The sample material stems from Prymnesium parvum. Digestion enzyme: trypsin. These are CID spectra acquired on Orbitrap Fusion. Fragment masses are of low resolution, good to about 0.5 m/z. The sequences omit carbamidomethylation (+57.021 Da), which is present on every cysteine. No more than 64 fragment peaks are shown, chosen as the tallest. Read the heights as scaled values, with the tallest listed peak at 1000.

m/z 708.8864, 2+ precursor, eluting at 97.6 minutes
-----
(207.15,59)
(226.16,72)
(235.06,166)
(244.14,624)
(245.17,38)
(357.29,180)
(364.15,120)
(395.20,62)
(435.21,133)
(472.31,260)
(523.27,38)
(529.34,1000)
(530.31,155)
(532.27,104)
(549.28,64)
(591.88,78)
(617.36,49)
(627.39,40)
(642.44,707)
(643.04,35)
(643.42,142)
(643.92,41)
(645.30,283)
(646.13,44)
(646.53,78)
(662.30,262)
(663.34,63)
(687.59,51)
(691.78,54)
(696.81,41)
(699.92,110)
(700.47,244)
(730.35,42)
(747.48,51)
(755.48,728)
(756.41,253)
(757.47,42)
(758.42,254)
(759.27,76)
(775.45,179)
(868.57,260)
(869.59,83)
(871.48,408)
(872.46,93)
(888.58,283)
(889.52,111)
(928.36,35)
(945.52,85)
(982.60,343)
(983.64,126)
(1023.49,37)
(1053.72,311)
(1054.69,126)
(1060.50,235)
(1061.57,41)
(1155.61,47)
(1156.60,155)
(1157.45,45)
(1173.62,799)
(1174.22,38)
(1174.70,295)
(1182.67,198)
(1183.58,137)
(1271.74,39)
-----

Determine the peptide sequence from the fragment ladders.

Neutral precursor mass: 1415.758 Da, from m/z 708.8864 at charge 2+.

The y-ion series, read from the C-terminus, with a start of 19.018 (water plus a proton):
y2 244.14: +225.12 = perhaps K/Q + P (order unknown)
y3 357.29: +113.15 = L/I
y4 472.31: +115.02 = D
y5 529.34: +57.03 = G
y6 642.44: +113.10 = L/I
y7 755.48: +113.04 = L/I
y8 868.57: +113.09 = L/I
y9 982.60: +114.03 = N
y10 1053.72: +71.12 = A
y11 1182.67: +128.95 = E
What is left from the last y ion to MH+: 234.10 = perhaps A + Y, or F + S, or H + P, or M(+15.99) + S (order unknown)

b ladder, read from the N-terminal end, beginning with a proton (1.007):
b2 235.06: +234.05 = perhaps A + Y, or F + S, or H + P, or M(+15.99) + S (order unknown)
b3 364.15: +129.09 = E
b4 435.21: +71.06 = A
b5 549.28: +114.07 = N
b6 662.30: +113.02 = L/I
b7 775.45: +113.15 = L/I
b8 888.58: +113.13 = L/I
b9 945.52: +56.94 = G
b10 1060.50: +114.98 = D
b11 1173.62: +113.12 = L/I
Remaining mass between the last b ion and MH+ - H2O: 225.13 = perhaps K/Q + P (order unknown)

What the steps support is [gap 234.05]EANLLLGDL[gap 225.12]; they leave the rest open. L is written for L/I.

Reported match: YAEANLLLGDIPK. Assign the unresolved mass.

234.05 Da is YA, whose residues add up to 234.100.
225.12 Da is PK, whose residues add up to 225.148.
Whole peptide: calculated 1415.766 Da, measured 1415.758.

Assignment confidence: 99%
Matched peaks: a2 at 207.15 | y2-H2O at 226.16 | b2 at 235.06 | y2 at 244.14 | y3 at 357.29 | b3 at 364.15 | b4 at 435.21 | y4 at 472.31 | y5 at 529.34 | y5 isotope at 530.31 | b5-NH3 at 532.27 | b5 at 549.28 | y11²⁺ at 591.88 | y12²⁺ at 627.39 | y6 at 642.44 | b6-NH3 at 645.30 | b6-NH3 isotope at 646.13 | b6 at 662.30 | b6 isotope at 663.34 | prec-H2O²⁺ at 699.92 | a7 at 747.48 | y7 at 755.48 | y7 isotope at 756.41 | b7-NH3 at 758.42 | b7-NH3 isotope at 759.27 | b7 at 775.45 | y8 at 868.57 | y8 isotope at 869.59 | b8-NH3 at 871.48 | b8-NH3 isotope at 872.46 | b8 at 888.58 | b8 isotope at 889.52 | b9 at 945.52 | y9 at 982.60 | y9 isotope at 983.64 | y10 at 1053.72 | y10 isotope at 1054.69 | b10 at 1060.50 | b10 isotope at 1061.57 | b11-H2O at 1155.61 | b11-NH3 at 1156.60 | b11-NH3 isotope at 1157.45 | b11 at 1173.62 | y11 at 1182.67 | y11 isotope at 1183.58